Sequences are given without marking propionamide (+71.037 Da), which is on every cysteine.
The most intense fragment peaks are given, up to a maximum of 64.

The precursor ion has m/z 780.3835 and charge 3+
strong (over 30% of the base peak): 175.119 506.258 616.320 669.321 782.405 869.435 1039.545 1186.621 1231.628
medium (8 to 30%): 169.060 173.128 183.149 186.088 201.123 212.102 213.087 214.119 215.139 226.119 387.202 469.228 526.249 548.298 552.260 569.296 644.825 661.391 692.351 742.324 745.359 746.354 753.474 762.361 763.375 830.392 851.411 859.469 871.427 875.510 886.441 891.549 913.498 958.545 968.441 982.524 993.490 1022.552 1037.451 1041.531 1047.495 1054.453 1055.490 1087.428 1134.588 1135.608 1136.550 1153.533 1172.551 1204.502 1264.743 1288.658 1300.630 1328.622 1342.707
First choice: ANPDPNTCLGVFGLSLYTTER (very high, 99%)
Modified residues: only the fixed ones
Elemental formula: C102H159N27O34S
Monoisotopic mass: 2338.1263 Da
Bonds covered: 10 of 20
Protein: Transformer-2 protein homolog alpha (TRA2A, Q13595)
Location: 113-133
Organism: Homo sapiens
Order not fixed by the main ion series: A1-N2, P3-L9, G10-V11, T18-E20
Peak identities: y7 869.435, y5 669.321, y9 1039.545, y10 1186.621, y6 782.405, y1 175.119, y4 506.258, b11 1153.533, y8 982.524, b2 186.088, y12 1342.707, int(LS) 201.123, int(PD) 213.087, int(NP) 212.102, b2-NH3 169.060, int(LS-CO) 173.128, y3-H2O 387.202

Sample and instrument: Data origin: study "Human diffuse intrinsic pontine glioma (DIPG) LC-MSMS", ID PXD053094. The sample originates from Homo sapiens. Conditions of this sample: material: anti-Flag immunoprecipitate from whole-cell lysate; extract: Flag affinity pull-down, SDS-PAGE gel bands. Digestion: trypsin. Instrument: Q Exactive HF (fragmentation by HCD).